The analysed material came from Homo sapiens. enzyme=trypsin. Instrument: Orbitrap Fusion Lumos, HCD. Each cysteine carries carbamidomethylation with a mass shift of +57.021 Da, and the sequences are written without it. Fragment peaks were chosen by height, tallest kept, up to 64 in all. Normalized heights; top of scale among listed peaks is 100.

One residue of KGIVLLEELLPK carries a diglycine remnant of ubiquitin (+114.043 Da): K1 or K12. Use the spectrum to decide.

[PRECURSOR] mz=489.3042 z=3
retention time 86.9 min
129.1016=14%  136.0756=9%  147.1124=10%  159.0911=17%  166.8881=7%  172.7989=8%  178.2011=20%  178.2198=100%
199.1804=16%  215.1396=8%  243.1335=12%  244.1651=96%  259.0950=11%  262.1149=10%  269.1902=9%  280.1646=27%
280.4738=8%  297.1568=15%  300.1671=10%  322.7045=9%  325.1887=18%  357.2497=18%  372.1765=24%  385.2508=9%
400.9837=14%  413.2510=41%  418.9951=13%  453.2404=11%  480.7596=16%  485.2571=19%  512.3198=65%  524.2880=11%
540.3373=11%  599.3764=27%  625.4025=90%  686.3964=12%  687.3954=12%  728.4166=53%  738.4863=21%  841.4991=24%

It is K1, and not K12, that fits y2 at 244.1651, b4 at 512.3198 and b5 at 625.4025. The peptide is K(+114.04)GIVLLEELLPK, with the modification on K1.

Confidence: 99%
Fragment matches:
y1-H2O: 129.1016
y1: 147.1124
LE-CO internal: 215.1396
LE internal: 243.1335
y2: 244.1651
b2: 300.1671
y3: 357.2497
LEE internal: 372.1765
a3: 385.2508
b3: 413.2510
LLEE internal: 485.2571
b4: 512.3198
y5: 599.3764
b5: 625.4025
y6: 728.4166
b6: 738.4863
y7: 841.4991